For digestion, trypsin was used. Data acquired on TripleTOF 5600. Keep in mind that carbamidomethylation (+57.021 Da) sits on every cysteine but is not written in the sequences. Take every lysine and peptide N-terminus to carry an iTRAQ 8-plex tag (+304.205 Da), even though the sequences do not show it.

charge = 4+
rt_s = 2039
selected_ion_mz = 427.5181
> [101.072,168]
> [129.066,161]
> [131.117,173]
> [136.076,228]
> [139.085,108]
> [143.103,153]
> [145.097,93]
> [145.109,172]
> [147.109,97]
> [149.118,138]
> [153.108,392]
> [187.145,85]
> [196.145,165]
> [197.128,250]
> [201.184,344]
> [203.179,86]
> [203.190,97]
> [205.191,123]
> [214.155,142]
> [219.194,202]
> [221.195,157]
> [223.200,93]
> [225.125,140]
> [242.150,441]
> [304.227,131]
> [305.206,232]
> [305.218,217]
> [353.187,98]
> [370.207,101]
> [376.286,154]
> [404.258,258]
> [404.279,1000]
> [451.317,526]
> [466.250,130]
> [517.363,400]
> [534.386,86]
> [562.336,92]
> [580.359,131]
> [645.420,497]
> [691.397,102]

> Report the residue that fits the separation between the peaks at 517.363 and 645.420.
The residue matching the gap of 128.057 is glutamine (Q), residue mass 128.059.

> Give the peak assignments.
101.072 -> imm(Q), 370.207 -> int QIQ, 376.286 -> a1, 404.279 -> b1, 451.317 -> y1, 517.363 -> b2, 580.359 -> y2, 645.420 -> b3, 691.397 -> y3-NH3

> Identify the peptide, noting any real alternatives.
VLQIQIQEK
Certainty: 0.99

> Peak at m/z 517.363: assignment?
mz=517.363; ion=b2; description=the first 2 residues (VL), charge 1+

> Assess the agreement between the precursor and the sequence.
Calc. m/z 427.5211, error -6.9 ppm.